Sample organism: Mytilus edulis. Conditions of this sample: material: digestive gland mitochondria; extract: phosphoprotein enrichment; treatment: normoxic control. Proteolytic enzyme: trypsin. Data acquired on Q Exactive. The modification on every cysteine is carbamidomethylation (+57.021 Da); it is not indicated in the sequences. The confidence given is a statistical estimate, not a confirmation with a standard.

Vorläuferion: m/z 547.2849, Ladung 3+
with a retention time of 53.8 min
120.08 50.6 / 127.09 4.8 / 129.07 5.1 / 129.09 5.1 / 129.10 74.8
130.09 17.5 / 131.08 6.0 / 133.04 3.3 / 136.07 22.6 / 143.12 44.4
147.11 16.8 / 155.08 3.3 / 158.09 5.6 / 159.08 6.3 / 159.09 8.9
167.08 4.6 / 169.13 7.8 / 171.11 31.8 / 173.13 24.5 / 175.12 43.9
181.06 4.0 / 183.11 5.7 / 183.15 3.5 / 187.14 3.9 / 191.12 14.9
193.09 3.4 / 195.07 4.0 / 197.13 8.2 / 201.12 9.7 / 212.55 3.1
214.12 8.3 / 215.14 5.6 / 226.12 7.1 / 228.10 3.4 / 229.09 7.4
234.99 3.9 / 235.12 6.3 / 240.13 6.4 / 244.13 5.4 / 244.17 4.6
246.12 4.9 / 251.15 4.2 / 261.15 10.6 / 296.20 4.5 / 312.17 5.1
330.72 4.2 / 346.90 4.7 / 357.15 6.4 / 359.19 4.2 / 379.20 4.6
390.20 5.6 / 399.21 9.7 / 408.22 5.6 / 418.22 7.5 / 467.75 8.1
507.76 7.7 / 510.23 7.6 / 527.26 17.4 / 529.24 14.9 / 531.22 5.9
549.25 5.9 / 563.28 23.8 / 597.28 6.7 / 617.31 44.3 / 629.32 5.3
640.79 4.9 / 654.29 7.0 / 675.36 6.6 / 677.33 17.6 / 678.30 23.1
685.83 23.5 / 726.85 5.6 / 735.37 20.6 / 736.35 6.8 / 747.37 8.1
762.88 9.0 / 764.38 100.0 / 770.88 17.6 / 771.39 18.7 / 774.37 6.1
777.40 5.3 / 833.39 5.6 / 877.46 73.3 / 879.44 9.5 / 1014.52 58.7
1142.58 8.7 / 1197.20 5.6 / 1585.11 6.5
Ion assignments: 175.12 = y1, 312.17 = y2, 399.21 = y3, 617.31 = y5, 764.38 = y6, 877.46 = y7, 1014.52 = y8, 507.76 = y8 2+, 1142.58 = y9, 685.83 = y11 2+, 735.37 = y12 2+, 770.88 = y13 2+, 171.11 = b2, 158.09 = y1-NH3, 529.24 = y4-NH3, 563.28 = y9-NH3 2+, 677.33 = y11-NH3 2+, 726.85 = y12-NH3 2+, 143.12 = a2, 214.12 = VN internal, 229.09 = NN internal, 251.15 = HL internal, 357.15 = NNQ internal, 120.08 = F immonium, 771.39 = y13 2+ M+1
Shortlist:
* VAVNNQHLFAFSHR | 99%
Modified residues: none; Formula: C74H110N24O19; Theoretical neutral mass: 1638.8379 Da; Explained intensity: 55%; Bonds covered: 11 of 13; Precursor neutral mass: 1638.833 Da; Order taken from the database: A10-F11